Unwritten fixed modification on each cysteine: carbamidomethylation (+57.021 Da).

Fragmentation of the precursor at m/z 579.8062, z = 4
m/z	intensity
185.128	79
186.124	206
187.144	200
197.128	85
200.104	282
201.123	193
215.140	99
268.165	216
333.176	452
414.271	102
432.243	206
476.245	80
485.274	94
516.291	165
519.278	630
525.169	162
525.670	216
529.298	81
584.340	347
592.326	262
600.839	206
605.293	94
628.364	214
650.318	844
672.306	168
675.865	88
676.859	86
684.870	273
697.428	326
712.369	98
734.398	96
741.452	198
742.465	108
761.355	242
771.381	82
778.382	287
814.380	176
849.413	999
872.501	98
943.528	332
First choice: IGKGEVIKGWDQGVAQMSVGEK
Match confidence: 99%
PTMs: none | Elemental formula: C101H166N28O32S | Calculated mass: 2315.1944 Da | Observed mass: 2315.196 Da
Fragment ions:
  186.124 int(GK)
  200.104 int(AQ)
  333.176 y3
  432.243 y4
  485.274 b5
  519.278 y5
  584.340 b6
  592.326 b11(2+)
  650.318 y6
  675.865 b13-H2O(2+)
  684.870 b13(2+)
  697.428 b7
  734.398 b14(2+)
  761.355 y7-NH3
  778.382 y7
  849.413 y8

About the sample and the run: Species: Caenorhabditis elegans. Sample details: material: whole animals, neuronal proteins labelled by TurboID; genotype: pan-neuronal pkc-1(A160E) gain of function; pan-neuronal TurboID; time: young adult; extract: streptavidin-enriched proteins, total peptides. For digestion, trypsin was used. MS instrument: Q Exactive HF | fragmentation: HCD.